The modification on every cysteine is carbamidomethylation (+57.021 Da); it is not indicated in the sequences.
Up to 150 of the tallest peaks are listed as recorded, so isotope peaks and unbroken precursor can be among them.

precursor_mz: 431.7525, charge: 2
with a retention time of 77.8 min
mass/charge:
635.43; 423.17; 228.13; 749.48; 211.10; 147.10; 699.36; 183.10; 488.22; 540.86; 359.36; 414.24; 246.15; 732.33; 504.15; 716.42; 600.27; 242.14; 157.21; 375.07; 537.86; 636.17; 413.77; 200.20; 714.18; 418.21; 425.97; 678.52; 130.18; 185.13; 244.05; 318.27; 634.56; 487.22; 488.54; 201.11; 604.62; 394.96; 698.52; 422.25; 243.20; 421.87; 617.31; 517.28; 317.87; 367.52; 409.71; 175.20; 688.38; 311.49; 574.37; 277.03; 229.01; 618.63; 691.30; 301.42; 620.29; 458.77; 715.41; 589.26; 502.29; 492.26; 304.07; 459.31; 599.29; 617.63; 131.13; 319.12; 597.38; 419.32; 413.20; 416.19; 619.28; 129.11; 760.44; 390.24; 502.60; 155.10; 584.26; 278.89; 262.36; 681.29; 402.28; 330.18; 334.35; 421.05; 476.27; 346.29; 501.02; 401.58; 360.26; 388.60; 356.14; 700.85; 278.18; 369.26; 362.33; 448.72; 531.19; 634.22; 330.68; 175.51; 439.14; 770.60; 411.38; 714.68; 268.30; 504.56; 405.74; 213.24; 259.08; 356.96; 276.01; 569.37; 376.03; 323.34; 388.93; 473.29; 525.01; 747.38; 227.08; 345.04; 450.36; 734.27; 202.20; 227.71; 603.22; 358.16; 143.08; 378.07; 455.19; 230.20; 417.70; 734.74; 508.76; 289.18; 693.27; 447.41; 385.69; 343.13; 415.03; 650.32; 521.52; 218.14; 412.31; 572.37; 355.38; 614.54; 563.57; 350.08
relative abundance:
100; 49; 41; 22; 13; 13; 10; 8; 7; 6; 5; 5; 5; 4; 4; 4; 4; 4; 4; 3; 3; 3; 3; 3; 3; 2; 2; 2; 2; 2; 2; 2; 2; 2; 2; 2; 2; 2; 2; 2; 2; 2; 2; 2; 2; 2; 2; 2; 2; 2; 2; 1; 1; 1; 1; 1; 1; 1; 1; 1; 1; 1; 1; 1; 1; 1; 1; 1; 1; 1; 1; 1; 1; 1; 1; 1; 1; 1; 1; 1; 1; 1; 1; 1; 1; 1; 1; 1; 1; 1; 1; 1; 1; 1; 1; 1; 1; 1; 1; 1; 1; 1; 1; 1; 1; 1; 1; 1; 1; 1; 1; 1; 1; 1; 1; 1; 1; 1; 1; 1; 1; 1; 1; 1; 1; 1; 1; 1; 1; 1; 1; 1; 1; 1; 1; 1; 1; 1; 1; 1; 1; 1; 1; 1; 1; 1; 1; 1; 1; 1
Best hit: LNFELVK
P(correct): 0.99
Modifications: none
Chemical formula: C41H67N9O11
Monoisotopic mass: 861.4960 Da
Intensity explained: 62%
Protein match: Beta-galactosidase (AB1Y20_000750, A0AB34K5P6)
Position in protein: 194-200
Species: Prymnesium parvum
Residues whose order the peaks leave open: none
Ion assignments: 147.10 = y1+, 200.20 = a2+, 211.10 = b2-NH3+, 228.13 = b2+, 246.15 = y2+, 318.27 = y5++, 359.36 = y3+, 360.26 = y3+ 13C, 423.17 = prec-H2O++, 487.22 = b4-NH3+, 488.22 = y4+, 504.15 = b4+, 600.27 = b5-NH3+, 635.43 = y5+, 699.36 = b6-NH3+, 716.42 = b6+, 732.33 = y6-NH3+, 749.48 = y6+

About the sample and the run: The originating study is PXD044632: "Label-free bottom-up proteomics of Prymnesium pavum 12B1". The sample was sourced from Prymnesium parvum. Experimental condition: strain: 12B1; material: lyophilized cell pellet; extract: tryptic peptides (urea/SDS lysate). The peptides result from digestion with trypsin. The measurements used Orbitrap Fusion as the mass spectrometer and CID for fragmentation. Low-resolution MS/MS; allow 0.5 m/z on fragment masses.